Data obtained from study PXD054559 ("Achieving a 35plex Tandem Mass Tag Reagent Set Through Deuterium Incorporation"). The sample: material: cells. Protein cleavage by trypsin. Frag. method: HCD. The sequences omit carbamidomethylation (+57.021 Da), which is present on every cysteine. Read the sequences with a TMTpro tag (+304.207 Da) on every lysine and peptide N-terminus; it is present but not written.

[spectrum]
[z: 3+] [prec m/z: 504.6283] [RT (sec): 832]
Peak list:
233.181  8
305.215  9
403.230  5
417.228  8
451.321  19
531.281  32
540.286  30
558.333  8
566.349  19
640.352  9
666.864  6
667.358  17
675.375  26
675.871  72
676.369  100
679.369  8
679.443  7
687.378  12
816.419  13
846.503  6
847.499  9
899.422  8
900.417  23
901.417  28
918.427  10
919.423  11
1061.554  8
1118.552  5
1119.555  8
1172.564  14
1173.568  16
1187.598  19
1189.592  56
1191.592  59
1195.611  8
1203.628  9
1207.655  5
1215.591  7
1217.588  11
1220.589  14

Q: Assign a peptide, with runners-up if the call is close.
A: NREELDK (confidence 95%)

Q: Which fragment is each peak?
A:
451.321	y1
566.349	y2
679.443	y3
417.228	b4(2+)
1061.554	b6
531.281	b6(2+)
558.333	b2-NH3
687.378	b3-NH3
816.419	b4-NH3
305.215	cleaved tag

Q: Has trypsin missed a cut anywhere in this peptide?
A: Count: 1. Location: after R2.

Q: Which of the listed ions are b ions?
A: b4 and b6.